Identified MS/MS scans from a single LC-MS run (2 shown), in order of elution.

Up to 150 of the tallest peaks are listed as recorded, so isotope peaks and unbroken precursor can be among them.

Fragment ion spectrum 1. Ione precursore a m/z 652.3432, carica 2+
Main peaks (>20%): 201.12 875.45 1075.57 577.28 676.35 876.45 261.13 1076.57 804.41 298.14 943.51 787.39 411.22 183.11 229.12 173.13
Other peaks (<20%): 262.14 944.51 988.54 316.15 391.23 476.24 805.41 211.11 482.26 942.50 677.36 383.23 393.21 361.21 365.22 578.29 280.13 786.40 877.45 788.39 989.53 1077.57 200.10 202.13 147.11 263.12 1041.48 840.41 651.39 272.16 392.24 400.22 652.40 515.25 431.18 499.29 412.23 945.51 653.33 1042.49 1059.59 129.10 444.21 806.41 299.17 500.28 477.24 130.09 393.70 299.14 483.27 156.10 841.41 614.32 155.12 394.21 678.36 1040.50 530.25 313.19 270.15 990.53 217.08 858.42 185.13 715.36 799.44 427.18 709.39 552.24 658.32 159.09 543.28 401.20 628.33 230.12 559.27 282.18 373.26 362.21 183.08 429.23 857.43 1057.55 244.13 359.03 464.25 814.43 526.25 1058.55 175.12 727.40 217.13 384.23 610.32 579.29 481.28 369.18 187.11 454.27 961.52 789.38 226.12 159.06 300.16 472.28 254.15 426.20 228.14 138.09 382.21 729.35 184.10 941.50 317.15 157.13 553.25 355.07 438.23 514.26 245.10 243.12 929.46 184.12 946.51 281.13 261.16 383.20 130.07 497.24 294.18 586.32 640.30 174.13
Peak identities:
201.12  a2
875.45  y8
1075.57  y10
577.28  y5
676.35  y6
876.45  y8+i
1076.57  y10+i
804.41  y7
298.14  b3-H2O
787.39  y7-NH3
411.22  b4-H2O
229.12  b2
262.14  y2
988.54  y9
316.15  b3
476.24  y4
805.41  y7+i
211.11  b2-H2O
482.26  b5-H2O
677.36  y6+i
361.21  y3
578.29  y5+i
786.40  y7-H2O
877.45  y8+2i
788.39  y7-NH3+i
989.53  y9+i
1077.57  y10+2i
200.10  int(AQ)
202.13  a2+i
147.11  y1
272.16  int(SLA)
400.22  int(SLAQ)
431.18  int(TDVD)
412.23  b4-H2O+i
129.10  y1-H2O
444.21  int(QVTD)
299.17  int(AQV)
477.24  y4+i
130.09  y1-NH3
393.70  y7-H2O²⁺
299.14  b3-H2O+i
483.27  b5-H2O+i
678.36  y6+2i
313.19  int(LAQ)
990.53  y9+2i
217.08  int(TD)
858.42  y8-NH3
185.13  int(LA)
709.39  b7-H2O
628.33  b6
230.12  b2+i
559.27  y5-H2O
362.21  y3+i
429.23  b4
857.43  y8-H2O
1057.55  y10-H2O
244.13  y2-H2O
1058.55  y10-H2O+i
727.40  b7
610.32  b6-H2O
579.29  y5+2i
187.11  int(VS)
254.15  int(SLA-H2O)
228.14  int(QV)
317.15  b3+i
157.13  int(LA-CO)
438.23  y8²⁺
Candidate peptides:
* Q(deam)VSLAQVTDVDK, confident, 99%
Bonds covered: 10 of 11 | Protein's organism: Homo sapiens

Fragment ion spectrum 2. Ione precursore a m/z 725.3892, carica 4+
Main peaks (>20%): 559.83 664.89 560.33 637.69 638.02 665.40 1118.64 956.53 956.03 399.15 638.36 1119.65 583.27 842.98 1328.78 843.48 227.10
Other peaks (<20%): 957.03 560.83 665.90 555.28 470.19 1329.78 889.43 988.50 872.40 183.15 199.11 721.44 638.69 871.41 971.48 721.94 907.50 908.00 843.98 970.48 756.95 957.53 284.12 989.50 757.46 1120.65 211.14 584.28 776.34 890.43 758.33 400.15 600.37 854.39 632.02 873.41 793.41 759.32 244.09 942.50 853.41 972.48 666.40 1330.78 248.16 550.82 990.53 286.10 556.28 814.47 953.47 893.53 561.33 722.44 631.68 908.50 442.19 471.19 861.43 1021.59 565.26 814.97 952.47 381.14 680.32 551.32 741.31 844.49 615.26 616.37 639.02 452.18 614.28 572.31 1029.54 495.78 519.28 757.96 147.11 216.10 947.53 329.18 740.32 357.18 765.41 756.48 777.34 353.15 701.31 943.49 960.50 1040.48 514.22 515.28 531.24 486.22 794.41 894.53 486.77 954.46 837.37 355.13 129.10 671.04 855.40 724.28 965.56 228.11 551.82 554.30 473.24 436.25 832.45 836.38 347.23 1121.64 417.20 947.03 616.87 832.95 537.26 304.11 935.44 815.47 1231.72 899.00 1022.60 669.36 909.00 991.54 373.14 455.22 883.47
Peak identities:
559.83  y11²⁺
664.89  y13²⁺
560.33  y11²⁺+i
637.69  y19³⁺
638.02  y19³⁺+i
665.40  y13²⁺+i
1118.64  y11
956.53  y19²⁺+i
956.03  y19²⁺
399.15  int(PEGD)
638.36  y19³⁺+2i
1119.65  y11+i
583.27  int(PEGDAL)
842.98  y17²⁺
1328.78  y13
843.48  y17²⁺+i
227.10  int(PE)
957.03  y19²⁺+2i
560.83  y11²⁺+2i
665.90  y13²⁺+2i
470.19  int(PEGDA)
1329.78  y13+i
889.43  b9
988.50  b10
872.40  b9-NH3
183.15  int(LP-CO)
199.11  int(PE-CO)
721.44  y14²⁺
638.69  y19³⁺+3i
971.48  b10-NH3
721.94  y14²⁺+i
907.50  y18²⁺
908.00  y18²⁺+i
843.98  y17²⁺+2i
970.48  b10-H2O
756.95  y15²⁺
957.53  y19²⁺+3i
284.12  int(PEG)
989.50  b10+i
757.46  y15²⁺+i
1120.65  y11+2i
211.14  int(LP)
584.28  int(PEGDAL)+i
776.34  b8
890.43  b9+i
758.33  b8-H2O
400.15  int(PEGD)+i
600.37  y6
873.41  b9-NH3+i
759.32  b8-NH3
244.09  int(GDA)
972.48  b10-NH3+i
666.40  y13²⁺+3i
1330.78  y13+2i
248.16  y2
550.82  y11-H2O²⁺
286.10  b3-H2O
814.47  y16²⁺
893.53  y8
561.33  y11²⁺+3i
722.44  y14²⁺+2i
908.50  y18²⁺+2i
471.19  int(PEGDA)+i
861.43  a9
1021.59  y10
814.97  y16²⁺+i
551.32  y11-H2O²⁺+i
615.26  b6-NH3
616.37  y12²⁺
614.28  b6-H2O
519.28  int(PGAHR)
757.96  y15²⁺+2i
147.11  y1
216.10  int(NT)
947.53  y19-H2O²⁺+i
329.18  int(TLN)
357.18  int(GDAL)
756.48  y7
777.34  b8+i
701.31  b7-H2O
960.50  a10
514.22  b5-NH3
531.24  b5
894.53  y8+i
129.10  y1-H2O
228.11  int(PE)+i
551.82  y11-H2O²⁺+2i
436.25  int(PIPGA)
347.23  y3
1121.64  y11+3i
417.20  b4
947.03  y19-H2O²⁺
616.87  y12²⁺+i
304.11  b3
815.47  y16²⁺+2i
1231.72  y12
1022.60  y10+i
909.00  y18²⁺+3i
373.14  int(EGDA)
Candidate peptides:
* N(deam)STLNTSGLVPEGDALPIPGAHRPGVVTK, confident, 99%
Bonds covered: 21 of 28 | Protein's organism: Homo sapiens

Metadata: Derived from Homo sapiens. Peptides were fragmented with HCD.